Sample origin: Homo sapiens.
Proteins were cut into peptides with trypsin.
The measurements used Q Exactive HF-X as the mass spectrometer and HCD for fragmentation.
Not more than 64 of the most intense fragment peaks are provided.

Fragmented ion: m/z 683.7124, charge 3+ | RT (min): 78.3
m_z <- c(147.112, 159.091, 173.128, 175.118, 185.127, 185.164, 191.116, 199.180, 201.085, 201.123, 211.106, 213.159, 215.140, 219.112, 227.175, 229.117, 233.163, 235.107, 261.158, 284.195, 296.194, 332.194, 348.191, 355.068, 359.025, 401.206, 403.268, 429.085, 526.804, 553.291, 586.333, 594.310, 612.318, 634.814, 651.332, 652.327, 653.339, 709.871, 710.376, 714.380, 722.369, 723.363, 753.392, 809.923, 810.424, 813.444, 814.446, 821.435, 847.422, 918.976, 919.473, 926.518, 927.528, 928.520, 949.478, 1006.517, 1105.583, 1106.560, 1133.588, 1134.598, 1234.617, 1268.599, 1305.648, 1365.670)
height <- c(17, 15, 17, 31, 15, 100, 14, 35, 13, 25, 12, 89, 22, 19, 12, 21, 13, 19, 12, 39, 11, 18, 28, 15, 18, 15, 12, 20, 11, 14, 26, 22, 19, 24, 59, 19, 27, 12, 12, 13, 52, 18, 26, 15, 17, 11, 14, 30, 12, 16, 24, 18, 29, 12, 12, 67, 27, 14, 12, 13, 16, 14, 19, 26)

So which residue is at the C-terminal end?
R, arginine.

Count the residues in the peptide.
It has 20 residues.

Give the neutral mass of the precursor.
2048.115 Da, obtained as 3 × (m/z − 1.00728).

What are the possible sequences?
VLAFLSLAEVGQVAGPGHQR
ID confidence: high, 99%

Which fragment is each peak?
  173.128 LS-CO internal
  175.118 y1+
  185.127 LA internal
  185.164 a2+
  191.116 AF-CO internal
  201.085 AE internal
  201.123 LS internal
  211.106 EV-H2O internal
  213.159 b2+
  219.112 AF internal
  229.117 EV internal
  233.163 FL-CO internal
  261.158 FL internal
  284.195 b3+
  332.194 LAF internal
  348.191 FLS internal
  553.291 y11++
  594.310 y5+
  651.332 y6+
  653.339 y13++
  709.871 y14++
  710.376 y14++ isotope
  722.369 y7+
  753.392 y15++
  809.923 y16++
  810.424 y16++ isotope
  821.435 y8+
  918.976 y18++
  919.473 y18++ isotope
  926.518 b9-H2O+
  949.478 y9+
  1006.517 y10+
  1105.583 y11+
  1234.617 y12+
  1305.648 y13+

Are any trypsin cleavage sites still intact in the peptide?
No, none.